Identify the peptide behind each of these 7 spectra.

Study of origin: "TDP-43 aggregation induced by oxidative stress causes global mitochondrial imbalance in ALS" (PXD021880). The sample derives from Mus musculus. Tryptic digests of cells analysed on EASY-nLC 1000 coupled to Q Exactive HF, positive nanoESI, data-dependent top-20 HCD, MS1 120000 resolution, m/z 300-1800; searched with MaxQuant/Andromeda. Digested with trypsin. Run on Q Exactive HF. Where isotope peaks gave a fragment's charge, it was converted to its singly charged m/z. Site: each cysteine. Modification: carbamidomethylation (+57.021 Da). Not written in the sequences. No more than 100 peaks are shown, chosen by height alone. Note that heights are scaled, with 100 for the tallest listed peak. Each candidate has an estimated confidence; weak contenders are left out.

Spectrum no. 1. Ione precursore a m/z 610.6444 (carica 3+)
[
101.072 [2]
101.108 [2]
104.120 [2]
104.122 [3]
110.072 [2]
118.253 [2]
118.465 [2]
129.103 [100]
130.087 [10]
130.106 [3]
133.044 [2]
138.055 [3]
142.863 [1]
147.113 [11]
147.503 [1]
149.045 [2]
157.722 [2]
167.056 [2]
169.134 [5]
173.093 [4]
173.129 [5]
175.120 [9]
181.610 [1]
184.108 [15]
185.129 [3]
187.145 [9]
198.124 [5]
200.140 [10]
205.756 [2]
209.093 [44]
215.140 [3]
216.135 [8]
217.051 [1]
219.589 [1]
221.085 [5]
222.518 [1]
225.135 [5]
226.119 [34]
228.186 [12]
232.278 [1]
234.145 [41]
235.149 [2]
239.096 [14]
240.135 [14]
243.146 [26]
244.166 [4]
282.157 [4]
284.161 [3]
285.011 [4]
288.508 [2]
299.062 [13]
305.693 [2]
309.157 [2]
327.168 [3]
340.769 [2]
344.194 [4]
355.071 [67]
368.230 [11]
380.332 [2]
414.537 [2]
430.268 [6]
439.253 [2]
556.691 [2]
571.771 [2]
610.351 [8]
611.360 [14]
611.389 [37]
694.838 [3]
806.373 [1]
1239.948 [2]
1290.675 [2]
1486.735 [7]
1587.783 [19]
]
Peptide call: NKTVAEQRPESCPVSK
Estimated confidence: 90%
Other possibilities: -
Bonds covered: 6 of 15; Residues whose order the peaks leave open: N1-K2, V4-P9, E10-C12, P13-V14
Labelled peaks:
101.07 Q immonium
101.11 K immonium
129.10 y1-18
130.09 y1-17
130.11 y1-18 isotope
133.04 C(cam) immonium
147.11 y1
216.14 y2-18
225.14 b2-18
226.12 b2-17
234.15 y2
235.15 y2 isotope
243.15 b2
284.16 int(PVS)
327.17 b3-17
344.19 b3
430.27 y4
806.37 y7
1486.74 y13
1587.78 y14

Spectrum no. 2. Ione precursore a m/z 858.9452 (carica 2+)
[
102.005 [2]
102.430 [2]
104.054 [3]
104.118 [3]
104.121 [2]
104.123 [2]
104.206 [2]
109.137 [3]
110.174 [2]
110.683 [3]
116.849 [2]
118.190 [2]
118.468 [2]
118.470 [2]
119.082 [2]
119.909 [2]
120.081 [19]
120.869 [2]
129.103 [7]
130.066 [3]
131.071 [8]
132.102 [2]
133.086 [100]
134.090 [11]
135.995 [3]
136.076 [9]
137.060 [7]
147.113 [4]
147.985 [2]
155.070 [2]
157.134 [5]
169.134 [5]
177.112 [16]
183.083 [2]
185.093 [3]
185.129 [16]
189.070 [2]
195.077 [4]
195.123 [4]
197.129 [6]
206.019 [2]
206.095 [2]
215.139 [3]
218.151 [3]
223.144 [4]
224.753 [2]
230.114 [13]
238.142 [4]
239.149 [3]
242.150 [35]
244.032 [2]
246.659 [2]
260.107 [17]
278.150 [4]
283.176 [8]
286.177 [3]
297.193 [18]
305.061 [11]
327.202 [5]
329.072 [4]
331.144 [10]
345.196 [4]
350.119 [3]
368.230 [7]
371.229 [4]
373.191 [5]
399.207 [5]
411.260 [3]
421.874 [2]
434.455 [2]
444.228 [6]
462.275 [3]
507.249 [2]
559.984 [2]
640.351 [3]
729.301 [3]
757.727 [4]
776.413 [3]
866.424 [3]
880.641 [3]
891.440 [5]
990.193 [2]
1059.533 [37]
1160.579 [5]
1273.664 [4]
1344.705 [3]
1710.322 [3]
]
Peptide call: LAGMALTPADWQMIAK
Estimated confidence: 99%
Other possibilities: -
Bonds covered: 11 of 15; Residues whose order the peaks leave open: L1-A2, P8-A9, W11-Q12, M13-I14
Labelled peaks:
104.05 M immonium
129.10 y1-18
147.11 y1
157.13 a2
185.13 b2
218.15 y2
242.15 b3
260.11 int(AGM)
286.18 int(ALT)
331.14 int(AGMA)
345.20 a4
373.19 b4
444.23 b5
462.28 y4
640.35 b7-18
729.30 int(PADWQM)
776.41 y6
891.44 y7
1059.53 y9
1160.58 y10
1273.66 y11
1344.71 y12

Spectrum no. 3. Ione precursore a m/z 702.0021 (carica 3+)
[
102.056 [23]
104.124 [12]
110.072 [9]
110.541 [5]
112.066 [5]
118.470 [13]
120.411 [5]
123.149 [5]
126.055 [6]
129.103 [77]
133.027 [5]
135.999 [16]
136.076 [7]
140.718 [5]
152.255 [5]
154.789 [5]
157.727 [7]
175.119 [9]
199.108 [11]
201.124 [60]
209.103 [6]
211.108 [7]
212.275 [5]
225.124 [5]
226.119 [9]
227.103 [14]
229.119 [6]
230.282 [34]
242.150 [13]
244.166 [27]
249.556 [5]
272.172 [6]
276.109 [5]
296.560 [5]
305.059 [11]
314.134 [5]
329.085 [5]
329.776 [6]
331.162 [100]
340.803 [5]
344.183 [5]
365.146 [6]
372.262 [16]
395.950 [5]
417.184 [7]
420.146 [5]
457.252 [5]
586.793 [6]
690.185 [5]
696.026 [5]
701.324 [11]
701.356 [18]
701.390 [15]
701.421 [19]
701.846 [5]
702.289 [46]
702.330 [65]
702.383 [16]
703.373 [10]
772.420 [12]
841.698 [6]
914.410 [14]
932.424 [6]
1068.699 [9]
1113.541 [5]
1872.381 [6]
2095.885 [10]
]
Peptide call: EVESKETEPESSAEAEKPK
Estimated confidence: 90%
Other possibilities: -
Bonds covered: 5 of 18; Residues whose order the peaks leave open: E1-V2, E3-E8, P9-S12, A13-E16, P18-K19
Labelled peaks:
102.06 a1
129.10 y1-18
201.12 a2
211.11 b2-18
229.12 b2
242.15 y4-18^2
244.17 y2
314.13 int(PES)
372.26 y3
586.79 y11^2
772.42 y7
914.41 b8-18
932.42 b8

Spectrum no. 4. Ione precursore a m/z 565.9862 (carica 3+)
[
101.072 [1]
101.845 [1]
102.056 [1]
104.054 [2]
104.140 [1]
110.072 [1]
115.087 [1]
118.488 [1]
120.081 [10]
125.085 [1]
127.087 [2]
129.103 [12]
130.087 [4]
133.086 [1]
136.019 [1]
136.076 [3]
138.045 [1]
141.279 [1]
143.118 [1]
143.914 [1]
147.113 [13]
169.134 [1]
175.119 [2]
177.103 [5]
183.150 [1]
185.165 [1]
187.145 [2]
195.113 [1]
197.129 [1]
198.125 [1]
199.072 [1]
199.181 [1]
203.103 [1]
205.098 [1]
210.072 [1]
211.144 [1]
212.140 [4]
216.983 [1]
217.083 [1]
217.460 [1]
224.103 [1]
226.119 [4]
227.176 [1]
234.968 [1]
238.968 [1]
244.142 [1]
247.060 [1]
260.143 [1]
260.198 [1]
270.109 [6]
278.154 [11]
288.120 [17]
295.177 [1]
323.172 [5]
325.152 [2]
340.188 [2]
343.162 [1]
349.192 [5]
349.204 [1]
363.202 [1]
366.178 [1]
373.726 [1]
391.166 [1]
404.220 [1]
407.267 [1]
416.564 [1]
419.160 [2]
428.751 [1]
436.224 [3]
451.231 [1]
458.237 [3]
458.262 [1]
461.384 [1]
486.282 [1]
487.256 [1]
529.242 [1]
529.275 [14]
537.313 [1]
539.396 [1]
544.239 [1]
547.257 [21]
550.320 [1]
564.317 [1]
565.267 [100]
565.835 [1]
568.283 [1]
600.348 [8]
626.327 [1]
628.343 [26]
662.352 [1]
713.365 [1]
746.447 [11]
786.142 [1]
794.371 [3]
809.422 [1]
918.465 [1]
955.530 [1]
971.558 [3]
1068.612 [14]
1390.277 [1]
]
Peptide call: SRVDAVPPQPLEFLK
Estimated confidence: 99%
Other possibilities: -
Bonds covered: 9 of 14; Residues whose order the peaks leave open: S1-R2, V3-D4, P8-Q9, P10-E12
Labelled peaks:
101.07 Q immonium
102.06 E immonium
120.08 F immonium
129.10 y1-18
130.09 y1-17
147.11 y1
244.14 b2
260.14 y4-17^2
260.20 y2
323.17 int(PPQ)
340.19 int(PLE)
363.20 b7^2
373.73 y6^2
407.27 y3
428.75 y7-18^2
458.24 b4
486.28 y8^2
487.26 int(PLEF)
529.28 b5
600.35 a6
628.34 b6
662.35 int(PPQPLE)
746.45 y6
971.56 y8
1068.61 y9

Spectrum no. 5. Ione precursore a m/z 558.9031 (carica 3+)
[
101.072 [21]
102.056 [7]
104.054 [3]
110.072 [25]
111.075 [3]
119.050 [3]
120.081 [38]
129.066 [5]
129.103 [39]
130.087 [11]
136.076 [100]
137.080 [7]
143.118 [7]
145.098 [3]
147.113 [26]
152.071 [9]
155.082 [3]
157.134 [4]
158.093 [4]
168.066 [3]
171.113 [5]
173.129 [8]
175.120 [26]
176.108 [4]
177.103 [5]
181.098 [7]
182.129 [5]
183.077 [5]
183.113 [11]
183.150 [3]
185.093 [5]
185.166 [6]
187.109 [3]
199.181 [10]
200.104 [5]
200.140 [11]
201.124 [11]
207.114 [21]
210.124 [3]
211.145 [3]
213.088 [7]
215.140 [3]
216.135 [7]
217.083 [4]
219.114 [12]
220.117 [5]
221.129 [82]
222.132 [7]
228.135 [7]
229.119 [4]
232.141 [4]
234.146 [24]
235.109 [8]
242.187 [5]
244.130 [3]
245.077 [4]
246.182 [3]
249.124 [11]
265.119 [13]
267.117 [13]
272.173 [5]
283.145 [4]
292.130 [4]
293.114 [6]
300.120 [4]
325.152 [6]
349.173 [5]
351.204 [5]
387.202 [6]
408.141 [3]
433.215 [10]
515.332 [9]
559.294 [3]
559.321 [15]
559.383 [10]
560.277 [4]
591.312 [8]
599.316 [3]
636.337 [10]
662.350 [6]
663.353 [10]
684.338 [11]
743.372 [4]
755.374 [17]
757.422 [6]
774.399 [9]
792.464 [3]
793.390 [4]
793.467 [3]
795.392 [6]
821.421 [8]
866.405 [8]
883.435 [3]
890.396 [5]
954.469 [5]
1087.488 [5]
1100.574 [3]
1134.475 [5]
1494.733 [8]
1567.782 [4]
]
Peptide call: TFYEDEM(+15.99)GSHLDSK
Estimated confidence: 99%
Other possibilities: -
Bonds covered: 7 of 13; Residues whose order the peaks leave open: T1-F2, Y3-E4, D5-M7, G8-S9, H10-L11
Labelled peaks:
102.06 E immonium
104.05 M immonium
110.07 H immonium
111.08 H immonium isotope
120.08 F immonium
129.10 y1-18
130.09 y1-17
136.08 Y immonium
137.08 Y immonium isotope
147.11 y1
216.14 y2-18
221.13 a2
222.13 a2 isotope
234.15 y2
249.12 b2
349.17 y3
408.14 int(YED)
599.32 y5
743.37 y7
1134.48 y10

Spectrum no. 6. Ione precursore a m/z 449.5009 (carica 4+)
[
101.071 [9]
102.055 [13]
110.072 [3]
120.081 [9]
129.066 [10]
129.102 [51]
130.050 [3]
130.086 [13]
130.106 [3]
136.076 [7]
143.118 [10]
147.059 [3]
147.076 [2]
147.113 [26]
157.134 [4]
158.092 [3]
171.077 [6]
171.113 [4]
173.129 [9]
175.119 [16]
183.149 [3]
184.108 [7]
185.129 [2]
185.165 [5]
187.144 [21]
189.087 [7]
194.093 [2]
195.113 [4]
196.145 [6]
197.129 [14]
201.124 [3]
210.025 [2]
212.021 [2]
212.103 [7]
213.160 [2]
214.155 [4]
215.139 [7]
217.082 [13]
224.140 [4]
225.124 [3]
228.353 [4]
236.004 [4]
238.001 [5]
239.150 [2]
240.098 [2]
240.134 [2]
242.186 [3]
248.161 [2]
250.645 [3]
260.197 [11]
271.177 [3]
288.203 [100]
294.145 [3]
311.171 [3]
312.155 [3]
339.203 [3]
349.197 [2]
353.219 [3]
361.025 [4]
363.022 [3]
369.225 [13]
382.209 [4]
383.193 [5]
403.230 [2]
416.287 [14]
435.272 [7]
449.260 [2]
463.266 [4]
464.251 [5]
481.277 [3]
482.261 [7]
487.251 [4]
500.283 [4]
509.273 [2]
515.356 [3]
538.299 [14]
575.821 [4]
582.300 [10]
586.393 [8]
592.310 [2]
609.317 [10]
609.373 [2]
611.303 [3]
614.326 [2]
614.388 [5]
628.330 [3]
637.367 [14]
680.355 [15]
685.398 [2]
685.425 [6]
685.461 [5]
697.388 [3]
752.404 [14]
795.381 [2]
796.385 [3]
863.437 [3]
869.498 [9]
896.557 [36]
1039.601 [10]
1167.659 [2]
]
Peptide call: QLKEEQGLVRNPDLR
Estimated confidence: 99%
Other possibilities: -
Bonds covered: 8 of 14; Residues whose order the peaks leave open: Q1-E5, G7-L8, V9-R10
Labelled peaks:
101.07 a1
102.06 E immonium
158.09 y1-17
175.12 y1
214.16 a2
224.14 b2-18
225.12 b2-17
250.65 y4^2
271.18 y2-17
288.20 y2
353.22 b3-17
403.23 y3
481.28 b4-18
482.26 b4-17
500.28 y4
575.82 y10-17^2
611.30 b5-17
614.33 y5
628.33 b5
796.39 b7-17
869.50 y7
1039.60 y9
1167.66 y10

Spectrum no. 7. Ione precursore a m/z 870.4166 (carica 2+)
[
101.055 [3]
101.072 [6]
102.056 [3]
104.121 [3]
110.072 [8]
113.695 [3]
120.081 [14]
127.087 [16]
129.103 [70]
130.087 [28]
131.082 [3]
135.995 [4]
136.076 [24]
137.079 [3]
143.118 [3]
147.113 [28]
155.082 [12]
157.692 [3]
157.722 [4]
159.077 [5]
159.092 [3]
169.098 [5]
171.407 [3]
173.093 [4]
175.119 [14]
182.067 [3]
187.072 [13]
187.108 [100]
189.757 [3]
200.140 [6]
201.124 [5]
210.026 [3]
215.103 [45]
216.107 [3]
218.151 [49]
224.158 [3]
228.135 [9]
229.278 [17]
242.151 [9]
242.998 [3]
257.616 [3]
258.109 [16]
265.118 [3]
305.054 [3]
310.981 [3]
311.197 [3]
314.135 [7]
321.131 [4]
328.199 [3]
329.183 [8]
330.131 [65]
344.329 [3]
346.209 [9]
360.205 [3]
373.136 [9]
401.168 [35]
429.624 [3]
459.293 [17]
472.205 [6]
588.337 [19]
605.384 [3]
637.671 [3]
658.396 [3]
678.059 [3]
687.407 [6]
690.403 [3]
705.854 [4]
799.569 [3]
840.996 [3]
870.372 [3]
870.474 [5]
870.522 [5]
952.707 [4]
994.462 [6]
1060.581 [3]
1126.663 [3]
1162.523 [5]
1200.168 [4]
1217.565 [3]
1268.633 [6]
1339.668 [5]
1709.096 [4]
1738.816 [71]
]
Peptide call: DVDAAYM(+15.99)NKVELEAR
Estimated confidence: 90%
Other possibilities: -
Bonds covered: 5 of 14; Residues whose order the peaks leave open: D1-V2, Y6-A14
Labelled peaks:
102.06 E immonium
136.08 Y immonium
137.08 Y immonium isotope
175.12 y1
187.11 a2
215.10 b2
216.11 b2 isotope
258.11 int(DAA)
330.13 b3
401.17 b4
472.21 b5
705.85 y12^2
1268.63 y10
1339.67 y11